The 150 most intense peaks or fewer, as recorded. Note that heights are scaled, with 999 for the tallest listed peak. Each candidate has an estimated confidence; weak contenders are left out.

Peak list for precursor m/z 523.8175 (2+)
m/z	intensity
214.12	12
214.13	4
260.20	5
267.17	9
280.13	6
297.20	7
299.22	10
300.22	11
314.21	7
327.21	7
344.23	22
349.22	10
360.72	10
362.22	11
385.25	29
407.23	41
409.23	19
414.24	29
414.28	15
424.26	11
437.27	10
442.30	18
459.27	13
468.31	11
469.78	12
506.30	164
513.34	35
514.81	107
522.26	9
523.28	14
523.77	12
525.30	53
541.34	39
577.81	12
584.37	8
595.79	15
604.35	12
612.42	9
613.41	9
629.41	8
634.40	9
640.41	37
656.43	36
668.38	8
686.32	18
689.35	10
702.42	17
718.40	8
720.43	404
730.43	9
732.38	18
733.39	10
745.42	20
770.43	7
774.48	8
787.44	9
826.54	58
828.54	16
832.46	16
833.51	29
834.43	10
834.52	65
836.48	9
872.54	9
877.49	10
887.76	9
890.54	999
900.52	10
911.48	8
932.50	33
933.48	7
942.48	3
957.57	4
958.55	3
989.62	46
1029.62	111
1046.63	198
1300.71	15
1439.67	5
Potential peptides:
1. GVGLK(hib)VM(ox)IK: 90%
Mods: hydroxyisobutyrylation on K5 and oxidation on M7 | Chemical formula: C47H87N11O13S | Mass error: -0.1 ppm | Explained intensity: 73% | Protein's organism: Mus musculus | Order not fixed by the main ion series: none
Fragment ions: 890.54 y7+, 720.43 y5+, 1046.63 p+, 506.30 y4+, 514.81 p-H2O++, 826.54 y7-CH4SO+, 989.62 y8+, 407.23 y3+, 541.34 b5+, 640.41 b6+, 656.43 y5-CH4SO+, 513.34 a5+, 833.51 y6+, 385.25 int. GLK(hib), 442.30 y4-CH4SO+, 214.12 b3+, 900.52 b8+, 437.27 y7-NH3++, 360.72 y5++, 787.44 b7+, 314.21 int. K(hib)V, 260.20 y2+

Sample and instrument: Material from Mus musculus was analysed. Sample details: material: kidney. Proteolysis: trypsin. The instrument in this experiment was timsTOF Pro. Fragments with a clear isotope pattern were recalculated as singly charged ions.